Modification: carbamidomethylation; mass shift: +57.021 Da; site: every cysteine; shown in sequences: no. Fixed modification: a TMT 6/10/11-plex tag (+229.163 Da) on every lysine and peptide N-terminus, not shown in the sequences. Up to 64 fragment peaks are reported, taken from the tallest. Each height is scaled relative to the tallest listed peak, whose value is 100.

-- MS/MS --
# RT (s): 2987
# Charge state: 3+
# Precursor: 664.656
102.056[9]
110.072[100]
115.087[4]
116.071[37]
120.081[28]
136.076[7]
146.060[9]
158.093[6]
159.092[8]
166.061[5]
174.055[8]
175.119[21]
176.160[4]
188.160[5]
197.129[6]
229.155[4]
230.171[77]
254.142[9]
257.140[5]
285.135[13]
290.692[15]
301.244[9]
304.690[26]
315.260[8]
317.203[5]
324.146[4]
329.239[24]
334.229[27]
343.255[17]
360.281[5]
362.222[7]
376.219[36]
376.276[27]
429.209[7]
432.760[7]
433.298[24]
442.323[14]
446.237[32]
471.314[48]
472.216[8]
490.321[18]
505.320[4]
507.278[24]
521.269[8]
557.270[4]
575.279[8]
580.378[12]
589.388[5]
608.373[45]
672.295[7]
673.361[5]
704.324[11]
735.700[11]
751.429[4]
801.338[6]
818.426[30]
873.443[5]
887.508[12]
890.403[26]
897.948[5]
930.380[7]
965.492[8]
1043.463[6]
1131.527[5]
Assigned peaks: [(175.119, "y1 +R"), (446.237, "y4 +PSS"), (575.279, "y5 +E"), (704.324, "y6 +E"), (890.403, "y7 +W"), (317.203, "b1 +S"), (507.278, "b2 +W(+3.99)"), (818.426, "b5 +PVD"), (965.492, "b6 +F"), (158.093, "y1-NH3"), (429.209, "y4-NH3"), (557.270, "y5-H2O"), (102.056, "E immonium"), (110.072, "H immonium"), (120.081, "F immonium"), (159.092, "W immonium"), (230.171, "tag ion")]
Rank 1: SW(+3.99)PVDFHWEEPSSR
Confidence: 0.90
Explained intensity: 41%
Bonds covered: 9 of 13
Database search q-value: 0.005
Source protein: Phosphatidylserine lipase ABHD16A (Abhd16a, Q9Z1Q2)
Organism: Mus musculus
Measured neutral mass: 1990.946 Da
Residues whose order the peaks leave open: P3-D5, P11-S13

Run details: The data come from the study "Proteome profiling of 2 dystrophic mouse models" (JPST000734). The sample comes from Mus musculus. Conditions of this sample: strain: C57BL/6 background; material: tibialis anterior muscle; health: mixed: healthy and Duchenne muscular dystrophy models; time: 16 weeks of age; multiplexed genotypes: wild type, mdx, mdx52 (3 mice each); fraction: IEF fraction 56. enzyme=trypsin. Mass spectrometer: Q Exactive. Fragmentation method: HCD.